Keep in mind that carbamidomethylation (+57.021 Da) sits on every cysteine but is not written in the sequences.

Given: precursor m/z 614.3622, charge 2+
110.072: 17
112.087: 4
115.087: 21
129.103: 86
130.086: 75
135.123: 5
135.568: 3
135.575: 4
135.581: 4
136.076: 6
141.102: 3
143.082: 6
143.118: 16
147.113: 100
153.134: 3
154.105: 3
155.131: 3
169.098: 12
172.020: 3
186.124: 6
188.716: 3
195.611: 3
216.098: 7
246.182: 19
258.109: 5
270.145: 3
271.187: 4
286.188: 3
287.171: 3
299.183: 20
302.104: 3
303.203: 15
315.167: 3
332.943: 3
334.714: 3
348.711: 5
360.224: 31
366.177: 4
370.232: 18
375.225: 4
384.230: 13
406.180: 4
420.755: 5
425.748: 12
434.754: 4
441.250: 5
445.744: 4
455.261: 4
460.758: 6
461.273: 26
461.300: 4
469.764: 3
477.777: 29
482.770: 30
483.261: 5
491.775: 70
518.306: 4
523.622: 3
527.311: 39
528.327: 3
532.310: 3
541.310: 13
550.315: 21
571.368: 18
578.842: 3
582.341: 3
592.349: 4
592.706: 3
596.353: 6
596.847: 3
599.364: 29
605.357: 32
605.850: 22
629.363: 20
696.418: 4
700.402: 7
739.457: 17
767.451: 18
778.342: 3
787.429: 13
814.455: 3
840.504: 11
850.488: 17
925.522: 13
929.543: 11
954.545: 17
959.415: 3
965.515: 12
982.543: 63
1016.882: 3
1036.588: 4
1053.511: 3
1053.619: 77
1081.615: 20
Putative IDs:
  AARK(+14.02)SAPATGGVK | 0.90
Theoretical neutral mass: 1226.7095 Da
Mass error: +0.3 ppm
Bond coverage: 12 of 12
Neutral mass: 1226.710 Da
Residues the ladder does not order: none
Identified fragments:
ion	m/z
y1	147.113
y2	246.182
y3	303.203
y4	360.224
y5	461.273
y6	532.310
y7	629.363
y8	700.402
y9	787.429
y10	929.543
y12++	578.842
b2	143.082
b3	299.183
b5	528.327
b6	599.364
b7	696.418
b7++	348.711
b8	767.451
b8++	384.230
b9++	434.754
b10	925.522
b11	982.543
b11++	491.775
b12	1081.615
b12++	541.310
y1-H2O	129.103
y1-NH3	130.086
b6-NH3	582.341
b8-H2O++	375.225
b9-H2O	850.488
b9-H2O++	425.748
b11-NH3	965.515
b11-H2O++	482.770
b11-NH3++	483.261
a2	115.087
a3	271.187
a6	571.368
a8	739.457
a11	954.545
a12	1053.619
prec-H2O++	605.357
prec-NH3++	605.850
int(AP-CO)	141.102
int(AP)	169.098
int(TGG)	216.098
int(PAT)	270.145
int(TGGV)	315.167
imm R-NH3	112.087

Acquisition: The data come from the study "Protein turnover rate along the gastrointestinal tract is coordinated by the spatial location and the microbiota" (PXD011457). The sample is from Mus musculus. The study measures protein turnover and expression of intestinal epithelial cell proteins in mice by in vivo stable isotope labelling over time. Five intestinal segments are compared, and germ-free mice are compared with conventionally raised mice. Digested with trypsin. Precursor fragmentation: HCD.